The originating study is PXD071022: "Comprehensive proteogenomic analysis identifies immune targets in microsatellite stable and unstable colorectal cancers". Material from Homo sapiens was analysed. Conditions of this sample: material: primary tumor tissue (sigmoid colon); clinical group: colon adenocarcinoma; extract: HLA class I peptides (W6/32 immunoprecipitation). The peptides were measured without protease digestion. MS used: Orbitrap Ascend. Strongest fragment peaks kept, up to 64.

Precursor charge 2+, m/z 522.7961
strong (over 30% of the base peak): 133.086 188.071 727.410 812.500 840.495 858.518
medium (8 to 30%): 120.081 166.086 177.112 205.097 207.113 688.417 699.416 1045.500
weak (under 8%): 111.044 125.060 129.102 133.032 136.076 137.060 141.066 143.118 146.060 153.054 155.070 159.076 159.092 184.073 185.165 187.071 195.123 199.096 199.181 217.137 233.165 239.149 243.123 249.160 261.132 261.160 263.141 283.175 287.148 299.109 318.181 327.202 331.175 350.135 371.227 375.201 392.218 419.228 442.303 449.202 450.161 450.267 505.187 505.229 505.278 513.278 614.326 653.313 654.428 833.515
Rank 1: GEGIRTLLW
Estimated confidence: 0.99
Lower-ranked matches: none in contention
Mods: none | Chemical formula: C48H77N13O13 | Calculated monoisotopic mass: 1043.5764 Da | Precursor error: +1.2 ppm | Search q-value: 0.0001 | Measured neutral mass: 1043.578 Da | Order taken from the database: G1-E2, G3-I4
Ions assigned: 205.097: y1 | 318.181: y2 | 688.417: y5 | 858.518: y7 | 187.071: b2 | 513.278: b5 | 614.326: b6 | 727.410: b7 | 840.495: b8 | 159.076: a2 | 699.416: a7 | 812.500: a8 | 159.092: imm(W)